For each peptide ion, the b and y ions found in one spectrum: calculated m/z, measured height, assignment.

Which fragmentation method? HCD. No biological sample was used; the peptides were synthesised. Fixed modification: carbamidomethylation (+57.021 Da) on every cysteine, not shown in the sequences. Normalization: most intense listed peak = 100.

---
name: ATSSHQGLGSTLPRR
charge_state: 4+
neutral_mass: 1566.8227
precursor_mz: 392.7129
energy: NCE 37
MZ: [173.092, 175.119, 214.640, 271.182, 321.706, 365.222, 393.733, 407.899, 428.273, 436.909, 450.275, 465.920, 478.785, 541.357, 542.815, 611.344, 654.860, 729.437, 786.458, 956.564]
intensity: [17, 75, 11, 4, 6, 10, 38, 23, 29, 2, 18, 2, 100, 6, 75, 9, 3, 2, 14, 6]
annotation: ["b2", "y1", "y3++", "y4++", "y5++", "y6++", "y7++", "y11+++", "y3", "y12+++", "y8++", "y13+++", "y9++", "y4", "y10++", "y11++", "y12++", "y6", "y7", "y9"]

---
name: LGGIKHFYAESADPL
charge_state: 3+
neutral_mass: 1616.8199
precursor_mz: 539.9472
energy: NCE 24
MZ: [132.102, 229.155, 344.182, 494.274, 558.795, 602.311, 637.830, 639.312, 695.344, 695.854, 743.870, 753.441, 916.504, 987.541]
intensity: [2, 91, 4, 3, 10, 8, 7, 1, 100, 79, 3, 2, 2, 2]
annotation: ["y1", "y2", "y3", "b9++", "b10++", "b11++", "b12++", "y11++", "b13++", "y12++", "b14++", "b7", "b8", "b9"]

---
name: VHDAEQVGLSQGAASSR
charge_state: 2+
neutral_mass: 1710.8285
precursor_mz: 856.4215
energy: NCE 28
MZ: [237.135, 349.183, 352.162, 420.220, 423.199, 548.279, 552.241, 676.337, 680.300, 763.369, 779.368, 806.887, 836.390, 876.453, 933.475, 949.474, 1032.543, 1160.602, 1289.644, 1360.682, 1475.708]
intensity: [59, 12, 29, 6, 18, 18, 24, 12, 35, 35, 59, 47, 12, 12, 100, 24, 35, 29, 18, 18, 47]
annotation: ["b2", "y3", "b3", "y4", "b4", "y6", "b5", "y7", "b6", "y8", "b7", "y16++", "b8", "y9", "y10", "b9", "y11", "y12", "y13", "y14", "y15"]

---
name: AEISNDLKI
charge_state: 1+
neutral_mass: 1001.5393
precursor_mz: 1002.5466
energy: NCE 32
MZ: [201.087, 260.197, 314.171, 373.281, 401.203, 488.308, 630.273, 689.383, 743.357]
intensity: [77, 82, 45, 24, 27, 17, 100, 26, 21]
annotation: ["b2", "y2", "b3", "y3", "b4", "y4", "b6", "y6", "b7"]

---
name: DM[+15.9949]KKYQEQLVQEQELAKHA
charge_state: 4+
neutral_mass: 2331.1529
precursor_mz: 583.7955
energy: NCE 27
MZ: [227.114, 263.070, 270.169, 355.209, 398.719, 426.246, 512.917, 519.260, 527.270, 534.245, 539.330, 576.804, 590.787, 633.346, 640.321, 668.373, 690.704, 697.375, 704.350, 761.897, 768.872, 796.431, 832.901, 897.422, 925.474]
intensity: [50, 20, 20, 20, 20, 50, 10, 20, 30, 30, 60, 60, 80, 40, 100, 60, 30, 20, 60, 20, 60, 20, 20, 20, 20]
annotation: ["y2", "b2", "y5++", "y3", "y7++", "y4", "b12+++", "b4", "y9++", "b8++", "y5", "y10++", "b9++", "y11++", "b10++", "y6", "y17+++", "y12++", "b11++", "y13++", "b12++", "y7", "b13++", "b14++", "y8"]

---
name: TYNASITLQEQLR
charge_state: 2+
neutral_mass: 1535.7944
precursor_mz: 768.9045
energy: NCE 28
MZ: [175.119, 265.118, 288.203, 379.161, 416.262, 450.198, 537.230, 545.304, 636.849, 650.314, 673.363, 786.447, 864.446, 887.495, 1000.579, 1087.611, 1158.648, 1272.691]
intensity: [8, 26, 5, 25, 8, 17, 6, 17, 2, 3, 32, 31, 1, 100, 40, 65, 26, 32]
annotation: ["y1", "b2", "y2", "b3", "y3", "b4", "b5", "y4", "y11++", "b6", "y5", "y6", "b8", "y7", "y8", "y9", "y10", "y11"]

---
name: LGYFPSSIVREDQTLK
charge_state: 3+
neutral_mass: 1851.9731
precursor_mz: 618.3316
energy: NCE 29
MZ: [147.113, 171.113, 260.197, 334.176, 489.303, 594.833, 638.349, 686.875, 760.409, 841.941, 870.452, 1372.743]
intensity: [4, 6, 3, 15, 4, 2, 5, 100, 35, 15, 33, 3]
annotation: ["y1", "b2", "y2", "b3", "y4", "y10++", "y11++", "y12++", "y13++", "y14++", "y15++", "y12"]

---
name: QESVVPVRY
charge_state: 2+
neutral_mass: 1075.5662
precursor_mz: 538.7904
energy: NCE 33
MZ: [182.081, 258.108, 267.655, 317.190, 338.182, 345.140, 437.251, 444.209, 448.253, 534.303, 633.372, 732.440, 819.472, 948.515]
intensity: [1, 9, 6, 1, 3, 4, 2, 2, 13, 100, 36, 10, 40, 5]
annotation: ["y1", "b2", "y4++", "y5++", "y2", "b3", "y3", "b4", "b8++", "y4", "y5", "y6", "y7", "y8"]

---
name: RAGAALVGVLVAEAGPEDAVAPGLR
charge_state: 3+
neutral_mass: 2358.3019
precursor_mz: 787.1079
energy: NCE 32
MZ: [175.119, 288.203, 320.200, 345.224, 348.711, 398.245, 427.241, 442.277, 454.787, 504.322, 512.775, 513.314, 539.840, 540.325, 604.362, 612.383, 639.394, 683.420, 696.415, 795.484, 798.447, 838.952, 874.471, 908.568, 927.489, 1007.636, 1024.542, 1078.673, 1081.564, 1152.601, 1207.716, 1278.753, 1281.643, 1335.774, 1352.680, 1451.749]
intensity: [10, 2, 3, 2, 20, 54, 2, 81, 74, 49, 28, 52, 19, 18, 5, 26, 14, 35, 45, 84, 29, 2, 2, 72, 10, 29, 76, 14, 100, 33, 20, 20, 15, 29, 19, 5]
annotation: ["y1", "y2", "b7++", "y3", "b8++", "b9++", "b5", "y4", "b10++", "b11++", "y10++", "y5", "b12++", "b6", "b13++", "y6", "b7", "y7", "b8", "b9", "y8", "b18++", "b19++", "b10", "y9", "b11", "y10", "b12", "y11", "y12", "b13", "b14", "y13", "b15", "y14", "y15"]